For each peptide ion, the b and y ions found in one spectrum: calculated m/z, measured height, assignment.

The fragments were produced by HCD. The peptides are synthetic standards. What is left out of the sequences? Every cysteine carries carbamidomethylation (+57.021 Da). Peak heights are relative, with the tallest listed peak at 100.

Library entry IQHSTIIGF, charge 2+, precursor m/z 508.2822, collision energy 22
166.086 37 y1
223.108 100 y2
336.192 21 y3
340.690 3 b6^2
379.209 2 b3
397.232 5 b7^2
425.743 5 b8^2
466.241 2 b4
567.289 8 b5
680.373 50 b6
774.414 1 y7
793.457 68 b7
850.478 22 b8

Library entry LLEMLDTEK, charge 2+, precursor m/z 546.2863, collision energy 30
147.113 7 y1
227.175 34 b2
276.155 4 y2
303.161 1 y5^2
356.218 7 b3
377.203 12 y3
489.744 1 y8^2
492.230 14 y4
605.314 18 y5
736.355 32 y6
865.397 100 y7
978.481 22 y8

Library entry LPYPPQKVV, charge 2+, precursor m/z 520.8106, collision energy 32
118.086 7 y1
211.144 29 b2
217.155 6 y2
285.684 1 y5^2
334.211 28 y6^2
345.250 4 y3
374.207 10 b3
415.742 3 y7^2
462.271 3 b8^2
464.269 9 y8^2
471.260 6 b4
570.361 16 y5
667.414 100 y6
696.372 12 b6
824.466 9 b7
830.477 14 y7
927.530 4 y8

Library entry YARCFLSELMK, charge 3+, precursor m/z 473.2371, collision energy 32
147.113 35 y1
235.108 3 b2
276.123 2 b4^2
278.153 47 y2
304.160 4 y5^2
349.658 6 b5^2
391.237 28 y3
406.200 2 b6^2
449.716 3 b7^2
520.280 13 y4
551.240 17 b4
592.302 15 y9^2
607.312 100 y5
627.820 52 y10^2
698.308 58 b5
720.396 18 y6
811.392 8 b6
898.424 2 b7
1027.467 7 b8
1140.551 2 b9

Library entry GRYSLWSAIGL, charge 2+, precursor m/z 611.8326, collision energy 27
132.102 9 y1
189.123 33 y2
302.207 14 y3
382.198 2 b6^2
425.714 6 b7^2
460.277 2 y5
461.233 20 b8^2
517.775 5 b9^2
546.285 5 b10^2
577.309 7 b5
646.356 2 y6
763.389 14 b6
850.421 11 b7
921.458 100 b8
1034.542 44 b9
1091.563 14 b10

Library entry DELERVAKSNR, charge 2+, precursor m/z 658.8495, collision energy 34
175.119 27 y1
245.077 19 b2
289.162 3 y2
358.161 4 b3
376.194 4 y3
415.751 31 y7^2
480.273 2 y8^2
487.203 3 b4
504.289 5 y4
536.815 41 y9^2
575.326 13 y5
601.336 100 y10^2
643.305 6 b5
674.394 14 y6
742.373 3 b6
941.505 5 b8
1142.580 8 b10